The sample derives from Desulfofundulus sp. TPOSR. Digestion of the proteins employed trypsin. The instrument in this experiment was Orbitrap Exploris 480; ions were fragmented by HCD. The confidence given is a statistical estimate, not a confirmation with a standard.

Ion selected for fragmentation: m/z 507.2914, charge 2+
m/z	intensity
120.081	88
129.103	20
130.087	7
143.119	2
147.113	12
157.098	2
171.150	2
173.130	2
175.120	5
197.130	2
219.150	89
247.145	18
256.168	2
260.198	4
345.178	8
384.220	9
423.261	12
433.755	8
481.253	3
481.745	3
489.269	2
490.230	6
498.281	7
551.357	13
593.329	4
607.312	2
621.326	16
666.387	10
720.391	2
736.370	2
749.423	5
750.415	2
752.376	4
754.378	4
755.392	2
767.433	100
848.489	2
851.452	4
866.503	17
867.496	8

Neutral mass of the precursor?
The m/z less the proton mass (1.00728), all multiplied by 2, is 1012.568 Da.

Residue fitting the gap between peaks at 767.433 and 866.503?
Peak-to-peak difference 99.070; matches valine (V), residue mass 99.068.

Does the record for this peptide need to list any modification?
No, none to report.

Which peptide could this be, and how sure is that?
{"FVTDKYLK": 0.99}

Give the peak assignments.
imm. F = 120.081, y1-H2O = 129.103, y1-NH3 = 130.087, y1 = 147.113, a2 = 219.150, b2 = 247.145, y2 = 260.198, int TDK = 345.178, y6^2 = 384.220, y3 = 423.261, y7^2 = 433.755, precursor-H2O^2 = 498.281, y4 = 551.357, y5 = 666.387, b6-H2O = 736.370, y6-H2O = 749.423, b6 = 754.378, y6 = 767.433, y7-H2O = 848.489, y7 = 866.503

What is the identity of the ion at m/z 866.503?
What appears at m/z 866.503 is y7, namely the last 7 residues (VTDKYLK), charge 1+.